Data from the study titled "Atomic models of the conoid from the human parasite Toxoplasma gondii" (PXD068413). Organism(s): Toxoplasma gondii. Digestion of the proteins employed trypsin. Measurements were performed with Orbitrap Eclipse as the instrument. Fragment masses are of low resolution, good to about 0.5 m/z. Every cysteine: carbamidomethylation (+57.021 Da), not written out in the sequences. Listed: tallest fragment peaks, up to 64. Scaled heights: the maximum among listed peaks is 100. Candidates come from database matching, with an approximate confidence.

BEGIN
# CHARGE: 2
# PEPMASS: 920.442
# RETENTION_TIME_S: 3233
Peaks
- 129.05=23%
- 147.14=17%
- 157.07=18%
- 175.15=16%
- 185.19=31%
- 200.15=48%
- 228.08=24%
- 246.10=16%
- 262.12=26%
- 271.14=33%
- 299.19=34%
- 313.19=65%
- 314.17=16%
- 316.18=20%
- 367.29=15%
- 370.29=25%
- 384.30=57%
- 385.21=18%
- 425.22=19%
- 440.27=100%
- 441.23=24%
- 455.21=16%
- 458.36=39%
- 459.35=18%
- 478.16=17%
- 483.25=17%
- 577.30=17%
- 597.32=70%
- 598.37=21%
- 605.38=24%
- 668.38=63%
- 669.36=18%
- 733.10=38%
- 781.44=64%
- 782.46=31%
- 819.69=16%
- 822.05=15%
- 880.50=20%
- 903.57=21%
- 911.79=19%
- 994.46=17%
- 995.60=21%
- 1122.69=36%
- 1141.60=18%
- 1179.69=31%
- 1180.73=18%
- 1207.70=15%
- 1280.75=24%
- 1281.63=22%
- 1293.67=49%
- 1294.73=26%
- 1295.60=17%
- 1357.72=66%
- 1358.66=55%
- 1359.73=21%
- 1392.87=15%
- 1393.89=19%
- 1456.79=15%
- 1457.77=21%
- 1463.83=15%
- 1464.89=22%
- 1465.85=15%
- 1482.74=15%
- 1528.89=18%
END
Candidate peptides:
  IAQAVSEM[+15.9949]NVLAGDYDK: 99%
Molecular formula: C78H126N20O29S
Calculated mass: 1838.8720 Da
Share of listed intensity explained: 42%
Species: Toxoplasma gondii
Order taken from the database: I1-A2, S6-E7, G13-D14
Assignments: y1 = 147.14, y2 = 262.12, y3 = 425.22, y5 = 597.32, y6 = 668.38, y7 = 781.44, y8 = 880.50, y9 = 994.46, y10 = 1141.60, y12 = 1357.72, y13 = 1456.79, b2 = 185.19, b3 = 313.19, b4 = 384.30, b5 = 483.25, b4-NH3 = 367.29, precursor-H2O++ = 911.79, b4 isotope = 385.21, y5 isotope = 598.37, y6 isotope = 669.36, y7 isotope = 782.46, y12 isotope = 1358.66